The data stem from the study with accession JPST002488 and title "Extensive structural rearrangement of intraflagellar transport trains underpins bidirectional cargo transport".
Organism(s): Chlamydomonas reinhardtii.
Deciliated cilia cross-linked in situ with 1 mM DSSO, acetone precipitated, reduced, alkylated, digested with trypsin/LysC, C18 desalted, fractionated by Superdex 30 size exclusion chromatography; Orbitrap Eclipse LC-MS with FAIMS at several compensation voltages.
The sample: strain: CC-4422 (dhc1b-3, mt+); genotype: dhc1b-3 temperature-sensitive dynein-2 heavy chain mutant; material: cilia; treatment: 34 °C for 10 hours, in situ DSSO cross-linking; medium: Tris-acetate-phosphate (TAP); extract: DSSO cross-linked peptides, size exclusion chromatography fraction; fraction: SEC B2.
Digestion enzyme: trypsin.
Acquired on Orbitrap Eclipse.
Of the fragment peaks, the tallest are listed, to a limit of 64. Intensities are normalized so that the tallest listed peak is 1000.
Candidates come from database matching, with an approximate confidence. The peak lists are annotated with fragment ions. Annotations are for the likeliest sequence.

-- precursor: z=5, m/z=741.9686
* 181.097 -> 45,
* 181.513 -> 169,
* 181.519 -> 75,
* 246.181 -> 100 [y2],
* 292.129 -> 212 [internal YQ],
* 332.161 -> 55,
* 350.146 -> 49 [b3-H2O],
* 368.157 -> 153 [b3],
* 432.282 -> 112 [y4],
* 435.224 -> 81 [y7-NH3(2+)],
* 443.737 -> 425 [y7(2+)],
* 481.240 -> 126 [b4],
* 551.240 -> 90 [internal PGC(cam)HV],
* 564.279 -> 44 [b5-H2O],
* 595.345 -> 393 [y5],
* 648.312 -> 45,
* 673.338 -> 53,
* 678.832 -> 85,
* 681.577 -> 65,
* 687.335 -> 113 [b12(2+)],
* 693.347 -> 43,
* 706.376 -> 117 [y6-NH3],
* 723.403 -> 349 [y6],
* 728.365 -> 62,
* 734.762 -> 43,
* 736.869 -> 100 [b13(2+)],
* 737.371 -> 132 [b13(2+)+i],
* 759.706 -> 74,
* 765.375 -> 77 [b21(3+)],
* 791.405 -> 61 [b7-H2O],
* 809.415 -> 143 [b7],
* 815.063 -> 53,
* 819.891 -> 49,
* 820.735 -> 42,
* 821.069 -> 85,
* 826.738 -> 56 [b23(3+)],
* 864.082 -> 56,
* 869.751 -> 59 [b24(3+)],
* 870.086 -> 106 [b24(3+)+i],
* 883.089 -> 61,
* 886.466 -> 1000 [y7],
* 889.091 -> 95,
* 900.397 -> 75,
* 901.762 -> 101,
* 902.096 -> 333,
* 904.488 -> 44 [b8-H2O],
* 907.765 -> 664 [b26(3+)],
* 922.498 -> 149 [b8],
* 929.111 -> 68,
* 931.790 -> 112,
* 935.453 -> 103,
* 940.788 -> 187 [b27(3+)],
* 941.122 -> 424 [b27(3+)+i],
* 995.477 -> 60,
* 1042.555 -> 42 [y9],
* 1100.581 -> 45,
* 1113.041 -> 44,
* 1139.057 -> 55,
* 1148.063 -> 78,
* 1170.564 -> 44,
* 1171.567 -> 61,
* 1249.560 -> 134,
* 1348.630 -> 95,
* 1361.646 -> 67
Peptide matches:
- ETHITLNIPGC(cam)HVPWASAHTAPSEGGVYQYSVVK (confidence 90%)
Modified residues: carbamidomethylation on C11
Chemical formula: C166H249N45O50S
Matched intensity: 67%
Cleavages seen: 16 of 33
Observed mass: 3704.807 Da